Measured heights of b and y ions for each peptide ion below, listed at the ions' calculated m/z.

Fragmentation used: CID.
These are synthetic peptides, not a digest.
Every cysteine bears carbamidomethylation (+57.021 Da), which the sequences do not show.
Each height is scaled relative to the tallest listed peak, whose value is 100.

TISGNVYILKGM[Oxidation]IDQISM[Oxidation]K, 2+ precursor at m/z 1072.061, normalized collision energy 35
    '302.171','1' b3
    '359.193','2' b4
    '381.180','5' y3
    '473.235','3' b5
    '494.264','5' y4
    '545.319','3' b10++
    '572.304','7' b6
    '622.323','16' y5
    '647.347','6' b12++
    '648.339','3' y11++
    '703.889','2' b13++
    '704.881','2' y12++
    '735.367','4' b7
    '737.350','11' y6
    '761.403','3' b14++
    '786.412','7' y13++
    '825.432','4' b15++
    '835.946','6' y14++
    '848.451','7' b8
    '850.434','8' y7
    '881.974','10' b16++
    '892.968','6' y15++
    '921.479','4' y16++
    '925.490','8' b17++
    '961.535','8' b9
    '964.995','12' y17++
    '997.469','21' y8
    '999.008','32' b18++
    '1021.537','2' y18++
    '1054.491','100' y9
    '1089.630','2' b10
    '1146.652','4' b11
    '1182.586','14' y10
    '1293.687','3' b12
    '1295.670','20' y11
    '1406.771','7' b13
    '1408.754','11' y12
    '1521.798','26' b14
    '1571.817','11' y13
    '1649.857','3' b15
    '1670.886','6' y14
    '1762.941','9' b16
    '1784.928','2' y15
    '1841.950','1' y16
    '1849.973','2' b17
    '1997.008','2' b18

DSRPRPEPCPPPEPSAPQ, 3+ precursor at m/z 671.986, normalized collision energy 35
    '244.129','20' y2
    '306.664','1' b5++
    '315.166','1' y3
    '355.191','1' b6++
    '359.167','1' b3
    '402.198','1' y4
    '419.712','1' b7++
    '456.220','1' b4
    '468.238','1' b8++
    '499.251','5' y5
    '548.254','4' b9++
    '596.780','1' b10++
    '612.321','1' b5
    '628.294','1' y6
    '645.306','1' b11++
    '693.833','1' b12++
    '725.346','1' y7
    '758.354','19' b13++
    '779.870','1' y14++
    '822.399','1' y8
    '828.396','2' y15++
    '838.417','1' b7
    '850.396','8' b15++
    '885.915','100' b16++
    '906.446','1' y16++
    '919.452','1' y9
    '934.441','2' b17++
    '935.469','1' b8
    '949.963','1' y17++
    '1095.500','1' b9
    '1176.535','1' y11
    '1402.631','1' y13

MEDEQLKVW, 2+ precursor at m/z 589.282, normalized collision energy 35
    '205.097','29' y1
    '261.090','11' b2
    '304.166','26' y2
    '337.205','1' y5++
    '376.117','5' b3
    '401.727','1' y6++
    '432.261','28' y3
    '437.702','1' b7++
    '459.240','1' y7++
    '487.237','10' b8++
    '505.160','6' b4
    '523.761','1' y8++
    '545.345','13' y4
    '633.218','8' b5
    '673.403','10' y5
    '746.303','28' b6
    '802.446','6' y6
    '874.398','28' b7
    '917.473','30' y7
    '973.466','100' b8
    '1046.515','4' y8

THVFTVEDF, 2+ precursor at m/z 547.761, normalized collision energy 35
    '166.086','24' y1
    '239.114','3' b2
    '243.129','1' b4++
    '281.113','64' y2
    '338.182','6' b3
    '343.187','1' b6++
    '407.708','7' b7++
    '410.156','30' y3
    '465.222','43' b8++
    '485.251','16' b4
    '497.237','1' y8++
    '509.224','13' y4
    '586.298','15' b5
    '610.272','10' y5
    '685.367','68' b6
    '757.340','5' y6
    '814.409','100' b7
    '856.409','2' y7
    '929.436','87' b8
    '993.468','1' y8

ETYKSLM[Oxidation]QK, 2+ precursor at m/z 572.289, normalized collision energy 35
    '231.098','2' b2
    '275.171','10' y2
    '305.148','1' b5++
    '375.713','24' y6++
    '394.161','4' b3
    '422.207','17' y3
    '435.207','1' b7++
    '457.244','51' y7++
    '499.237','7' b8++
    '507.768','47' y8++
    '522.256','20' b4
    '535.291','19' y4
    '609.288','2' b5
    '622.323','100' y5
    '722.372','5' b6
    '750.418','33' y6
    '869.407','5' b7
    '913.481','16' y7
    '997.466','12' b8
    '1014.529','1' y8

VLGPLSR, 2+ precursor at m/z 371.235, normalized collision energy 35
    '175.119','1' y1
    '213.160','36' b2
    '236.648','1' y4++
    '262.151','1' y2
    '265.158','3' y5++
    '270.181','4' b3
    '321.700','3' y6++
    '375.235','1' y3
    '472.288','6' y4
    '480.318','1' b5
    '529.309','100' y5
    '567.350','1' b6
    '642.393','4' y6

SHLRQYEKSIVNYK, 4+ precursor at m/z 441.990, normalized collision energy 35
    '147.113','3' y1
    '208.119','5' b5+++
    '225.098','19' b2
    '247.645','3' b4++
    '262.147','2' y4++
    '262.473','2' b6+++
    '284.504','2' y7+++
    '305.487','1' b7+++
    '310.176','4' y2
    '311.675','3' b5++
    '318.689','2' y5++
    '327.519','1' y8+++
    '338.182','4' b3
    '348.186','2' b8+++
    '362.205','4' y6++
    '377.196','9' b9+++
    '393.206','5' b6++
    '414.891','8' b10+++
    '424.219','29' y3
    '424.559','29' y10+++
    '457.728','12' b7++
    '476.593','10' y11+++
    '490.774','2' y8++
    '494.283','1' b4
    '514.288','100' y12+++
    '521.775','45' b8++
    '523.287','50' y4
    '540.283','5' b13+++
    '559.974','13' y13+++
    '565.291','10' b9++
    '572.306','4' y9++
    '621.833','2' b10++
    '622.342','4' b5
    '636.335','11' y10++
    '636.372','11' y5
    '671.367','3' b11++
    '714.386','1' y11++
    '723.404','7' y6
    '728.389','5' b12++
    '770.928','1' y12++
    '785.405','2' b6
    '809.920','1' b13++
    '851.499','1' y7
    '914.448','8' b7
    '980.541','1' y8
    '1042.543','1' b8